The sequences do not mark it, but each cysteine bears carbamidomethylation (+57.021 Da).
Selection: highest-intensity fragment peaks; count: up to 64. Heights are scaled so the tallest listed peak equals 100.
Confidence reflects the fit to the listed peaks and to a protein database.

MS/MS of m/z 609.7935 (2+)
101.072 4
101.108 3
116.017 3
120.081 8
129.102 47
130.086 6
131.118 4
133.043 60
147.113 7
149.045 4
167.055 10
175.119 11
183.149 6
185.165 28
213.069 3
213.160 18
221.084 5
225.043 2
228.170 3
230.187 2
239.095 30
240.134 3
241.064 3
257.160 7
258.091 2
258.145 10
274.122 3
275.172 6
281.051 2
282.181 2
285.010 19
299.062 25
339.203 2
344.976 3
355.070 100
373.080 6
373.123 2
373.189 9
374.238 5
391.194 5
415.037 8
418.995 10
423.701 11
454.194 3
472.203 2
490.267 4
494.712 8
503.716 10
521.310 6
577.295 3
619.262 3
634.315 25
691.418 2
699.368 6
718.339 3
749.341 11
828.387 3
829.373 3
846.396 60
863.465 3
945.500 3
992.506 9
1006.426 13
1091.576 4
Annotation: y(1) +R 175.119 | y(3) +SE 391.194 | y(4) +V 490.267 | y(5) +S 577.295 | y(6) +G 634.315 | y(7) +D 749.341 | y(8) +P 846.396 | y(8)^2 423.701 | y(9) +C 1006.426 | y(9)^2 503.716 | b(2) +VL 213.160 | b(3) +C 373.189 | b(8) 828.387 | y(8)-17 829.373 | y(9)-18^2 494.712 | a(2) 185.165 | imm(C(cam)) 133.043
Top hit: VLCPDGSVSER 0.99
Theoretical neutral mass: 1217.5710 Da
Precursor error: +1.2 ppm
Explained intensity: 41%
Order not shown by the fragments: V1-L2, S9-E10
Probable co-eluting peptide: KVEGDAVFVQK (2+), giving y(1) 147.113 | b(2) 228.170 | y(2) 275.172 | y(3) 374.238 | y(4) 521.310 | y(6) 691.418 | b(7) 699.368 | y(8) 863.465 | b(9) 945.500 | y(9) 992.506 | y(10) 1091.576

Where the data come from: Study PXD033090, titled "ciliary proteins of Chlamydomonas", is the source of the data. The sample was prepared from Chlamydomonas reinhardtii. Sample details: strain: 21gr (CC-1690, mt+); genotype: wild type; material: cilia. Protein cleavage by trypsin. Data were collected with HCD fragmentation on Q Exactive HF.